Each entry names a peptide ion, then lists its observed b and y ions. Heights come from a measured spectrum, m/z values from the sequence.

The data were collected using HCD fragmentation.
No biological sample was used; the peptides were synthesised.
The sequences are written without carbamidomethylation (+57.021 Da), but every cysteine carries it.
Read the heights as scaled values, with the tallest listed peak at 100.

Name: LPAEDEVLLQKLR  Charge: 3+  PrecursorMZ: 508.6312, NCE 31
175.119|18.5 (y1)
211.144|18.5 (b2)
288.203|14.8 (y2)
329.224|13.0 (y5++)
385.766|9.3 (y6++)
416.298|25.9 (y3)
435.300|7.4 (y7++)
499.821|7.4 (y8++)
526.251|3.7 (b5)
544.357|68.5 (y4)
557.335|22.2 (y9++)
621.856|48.1 (y10++)
655.293|11.1 (b6)
657.375|81.5 (y11++)
657.441|31.5 (y5)
705.901|100.0 (y12++)
754.362|27.8 (b7)
770.525|53.7 (y6)
867.446|7.4 (b8)
869.593|14.8 (y7)
998.636|9.3 (y8)
1113.663|9.3 (y9)
1242.705|5.6 (y10)
1313.742|3.7 (y11)

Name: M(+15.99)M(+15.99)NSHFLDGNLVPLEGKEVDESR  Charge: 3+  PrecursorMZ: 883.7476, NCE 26
262.151|8.0 (y2)
391.194|7.0 (y3)
460.228|1.0 (y8++)
504.699|2.0 (b8++)
524.749|2.0 (y9++)
533.210|2.0 (b9++)
590.232|59.0 (b10++)
605.289|1.0 (y5)
629.817|93.0 (y11++)
646.774|55.0 (b11++)
679.352|6.0 (y12++)
696.308|8.0 (b12++)
734.332|6.0 (y6)
780.280|3.0 (b6)
821.426|4.0 (y15++)
862.427|53.0 (y7)
893.364|4.0 (b7)
919.448|14.0 (y8)
935.481|2.0 (y17++)
1008.391|5.0 (b8)
1009.015|4.0 (y18++)
1048.491|8.0 (y9)
1077.545|2.0 (y19++)
1161.575|4.0 (y10)
1178.082|3.0 (y21++)
1179.456|9.0 (b10)
1258.627|100.0 (y11)
1292.540|9.0 (b11)
1357.696|3.0 (y12)
1391.608|24.0 (b12)

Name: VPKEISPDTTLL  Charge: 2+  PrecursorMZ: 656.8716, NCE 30
132.102|13.9 (y1)
197.128|21.5 (b2)
245.186|72.2 (y2)
325.223|5.1 (b3)
346.234|2.5 (y3)
433.735|10.1 (b8++)
454.266|11.4 (b4)
484.258|20.3 (b9++)
534.782|59.5 (b10++)
567.350|34.2 (b5)
591.324|22.8 (b11++)
607.337|8.9 (y11++)
654.382|35.4 (b6)
659.361|19.0 (y6)
746.393|10.1 (y7)
751.435|2.5 (b7)
866.462|16.5 (b8)
967.509|24.0 (b9)
1068.557|100.0 (b10)
1116.615|3.8 (y10)
1181.641|13.9 (b11)
1213.667|5.1 (y11)

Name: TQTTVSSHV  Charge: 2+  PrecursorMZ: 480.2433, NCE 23
230.114|59.0 (b2)
255.145|4.0 (y2)
331.161|8.0 (b3)
342.177|2.0 (y3)
421.704|5.0 (b8++)
429.209|12.0 (y4)
429.719|3.0 (y8++)
432.209|2.0 (b4)
528.278|11.0 (y5)
629.325|24.0 (y6)
730.373|100.0 (y7)
842.400|1.0 (b8)

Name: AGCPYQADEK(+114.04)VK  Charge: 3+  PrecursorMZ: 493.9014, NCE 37
129.066|68.0 (b2)
147.113|58.0 (y1)
246.181|31.0 (y2)
289.096|100.0 (b3)
386.149|25.0 (b4)
488.319|58.0 (y3)
549.213|50.0 (b5)
596.304|16.0 (y9++)
617.362|57.0 (y4)
677.271|9.0 (b6)
732.389|69.0 (y5)
803.426|86.0 (y6)
931.484|27.0 (y7)
1094.548|26.0 (y8)
1191.600|7.0 (y9)

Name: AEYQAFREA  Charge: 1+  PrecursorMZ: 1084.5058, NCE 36
201.087|96.0 (b2)
364.150|47.0 (b3)
375.199|22.0 (y3)
492.209|36.0 (b4)
522.267|14.0 (y4)
563.246|42.0 (b5)
593.304|17.0 (y5)
721.363|7.0 (y6)
866.416|31.0 (b7)
884.426|100.0 (y7)
1013.469|94.0 (y8)

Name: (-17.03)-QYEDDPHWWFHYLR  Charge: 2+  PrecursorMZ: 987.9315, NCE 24
175.119|2.0 (y1)
288.203|2.0 (y2)
451.266|4.0 (y3)
588.325|6.0 (y4)
622.809|4.0 (y8++)
634.199|1.0 (b5)
671.336|100.0 (y9++)
728.849|9.0 (y10++)
735.394|6.0 (y5)
786.363|2.0 (y11++)
868.311|7.0 (b7)
921.473|13.0 (y6)
1054.390|7.0 (b8)
1107.552|11.0 (y7)
1240.469|3.0 (b9)
1244.611|1.0 (y8)
1341.664|2.0 (y9)
1387.538|2.0 (b10)
1524.597|2.0 (b11)

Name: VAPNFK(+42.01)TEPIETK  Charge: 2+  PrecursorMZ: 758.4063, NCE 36
147.113|18.0 (y1)
171.113|7.0 (b2)
248.160|44.0 (y2)
377.203|19.0 (y3)
490.287|4.0 (y4)
494.271|1.0 (y8++)
529.277|22.0 (b5)
567.806|2.0 (y9++)
587.340|100.0 (y5)
673.354|22.0 (y11++)
716.383|16.0 (y6)
817.430|49.0 (y7)
987.536|31.0 (y8)
1134.604|29.0 (y9)
1248.647|16.0 (y10)
1345.700|6.0 (y11)

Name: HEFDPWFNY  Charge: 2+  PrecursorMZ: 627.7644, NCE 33
182.081|32.0 (y1)
267.109|30.0 (b2)
296.124|28.0 (y2)
313.632|2.0 (b5++)
406.672|8.0 (b6++)
414.177|13.0 (b3)
443.193|4.0 (y3)
529.204|100.0 (b4)
626.257|38.0 (b5)
812.336|77.0 (b6)
959.405|25.0 (b7)
1073.448|6.0 (b8)

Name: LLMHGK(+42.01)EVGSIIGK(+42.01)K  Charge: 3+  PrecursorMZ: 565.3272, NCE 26
147.113|7.0 (y1)
227.175|10.0 (b2)
244.166|7.0 (y4++)
300.708|7.0 (y5++)
317.218|10.0 (y2)
361.705|6.0 (b6++)
374.240|57.0 (y3)
422.269|3.0 (y8++)
426.226|33.0 (b7++)
475.760|15.0 (b8++)
487.324|100.0 (y4)
495.275|3.0 (b4)
504.271|10.0 (b9++)
547.787|15.0 (b10++)
600.408|26.0 (y5)
687.440|28.0 (y6)
722.402|14.0 (b6)
734.403|29.0 (y13++)
744.461|88.0 (y7)
790.945|15.0 (y14++)
843.530|9.0 (y8)
851.444|70.0 (b7)
950.513|22.0 (b8)
972.572|3.0 (y9)
1007.534|12.0 (b9)
1094.566|23.0 (b10)
1207.650|7.0 (b11)

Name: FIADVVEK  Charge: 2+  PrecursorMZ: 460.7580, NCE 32
147.113|7.0 (y1)
261.160|12.0 (b2)
276.155|24.0 (y2)
375.224|20.0 (y3)
474.292|20.0 (y4)
589.319|11.0 (y5)
660.356|100.0 (y6)
773.440|15.0 (y7)

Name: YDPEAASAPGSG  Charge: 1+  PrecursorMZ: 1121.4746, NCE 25
317.146|25.0 (y4)
388.183|12.0 (y5)
475.215|3.0 (y6)
505.193|2.0 (b4)
546.252|4.0 (y7)
576.230|7.0 (b5)
617.289|3.0 (y8)
647.267|26.0 (b6)
734.299|18.0 (b7)
805.336|100.0 (b8)
843.384|14.0 (y10)
902.389|2.0 (b9)
959.411|2.0 (b10)
1046.443|4.0 (b11)

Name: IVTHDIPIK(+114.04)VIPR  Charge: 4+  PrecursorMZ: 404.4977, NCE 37
136.589|2.0 (y2++)
175.119|47.0 (y1)
213.160|8.0 (b2)
226.137|2.0 (b4++)
272.172|97.0 (y2)
283.650|6.0 (b5++)
363.735|3.0 (y5++)
385.256|51.0 (y3)
388.719|2.0 (b7++)
451.266|4.0 (b4)
468.803|3.0 (y7++)
484.324|100.0 (y4)
566.293|66.0 (b5)
651.388|6.0 (y10++)
679.377|34.0 (b6)
726.462|26.0 (y5)
776.430|5.0 (b7)
839.546|7.0 (y6)
889.514|3.0 (b8)
936.599|5.0 (y7)
1164.710|1.0 (y9)